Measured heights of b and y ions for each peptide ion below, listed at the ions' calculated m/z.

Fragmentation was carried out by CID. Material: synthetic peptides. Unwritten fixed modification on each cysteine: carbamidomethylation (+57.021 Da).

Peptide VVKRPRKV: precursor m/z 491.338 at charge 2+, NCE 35
199.144 1 b2+
246.181 2 y2+
368.751 10 b6++
392.269 2 y6++
432.798 100 b7++
441.803 74 y7++
483.340 38 b4+
499.335 7 y4+
736.494 2 b6+

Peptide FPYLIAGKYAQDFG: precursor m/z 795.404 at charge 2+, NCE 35
245.128 2 b2+
338.135 3 y3+
408.192 12 b3+
466.193 8 y4+
478.727 1 y9++
521.276 32 b4+
537.230 6 y5+
562.811 3 b10++
626.840 9 b11++
634.360 71 b5+
673.343 3 y12++
684.353 92 b12++
700.294 8 y6+
705.397 69 b6+
721.869 11 y13++
757.888 93 b13++
762.419 9 b7+
828.389 10 y7+
885.410 87 y8+
890.513 18 b8+
956.447 100 y9+
1053.577 17 b9+
1069.531 61 y10+
1124.614 35 b10+
1182.615 18 y11+
1252.672 28 b11+
1345.679 10 y12+
1367.699 17 b12+

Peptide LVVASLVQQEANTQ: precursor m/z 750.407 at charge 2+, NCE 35
248.124 14 y2+
312.228 12 b3+
362.167 12 y3+
383.265 10 b4+
433.204 10 y4+
470.297 10 b5+
562.247 20 y5+
583.381 41 b6+
682.450 84 b7+
690.305 39 y6+
810.508 37 b8+
818.364 100 y7+
917.432 31 y8+
938.567 39 b9+
1030.516 10 y9+
1067.609 27 b10+
1117.548 16 y10+
1138.647 24 b11+
1188.585 22 y11+
1252.690 27 b12+
1353.737 29 b13+

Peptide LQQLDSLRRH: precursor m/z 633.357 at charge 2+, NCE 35
242.150 34 b2+
468.279 85 y3+
512.786 7 y8++
576.815 29 y9++
581.363 2 y4+
598.320 1 b5+
668.395 2 y5+
685.352 3 b6+
798.436 100 b7+
1024.565 11 y8+

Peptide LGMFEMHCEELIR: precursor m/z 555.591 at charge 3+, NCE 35
171.113 2 b2+
302.153 2 b3+
401.287 2 y3+
410.205 2 y6++
423.685 2 b7++
449.222 1 b4+
478.735 5 y7++
530.330 3 y4+
544.255 15 y8++
568.222 1 b9++
578.264 2 b5+
608.776 16 y9++
632.743 3 b10++
659.372 1 y5+
682.310 74 y10++
709.305 1 b6+
747.831 70 y11++
776.341 100 y12++
819.403 2 y6+

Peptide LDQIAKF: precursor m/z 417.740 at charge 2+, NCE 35
166.086 100 y1+
229.118 35 b2+
294.181 44 y2+
303.684 25 y5++
335.200 32 b6++
357.177 36 b3+
361.198 9 y6++
365.218 38 y3+
470.261 23 b4+
478.302 34 y4+
541.298 55 b5+
606.361 58 y5+
669.393 86 b6+
721.388 18 y6+

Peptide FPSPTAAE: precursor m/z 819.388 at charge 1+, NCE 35
245.128 1 b2+
290.135 3 y3+
332.160 3 b3+
391.182 1 y4+
429.213 2 b4+
488.235 100 y5+
530.261 10 b5+
575.267 24 y6+
601.298 36 b6+
672.320 80 y7+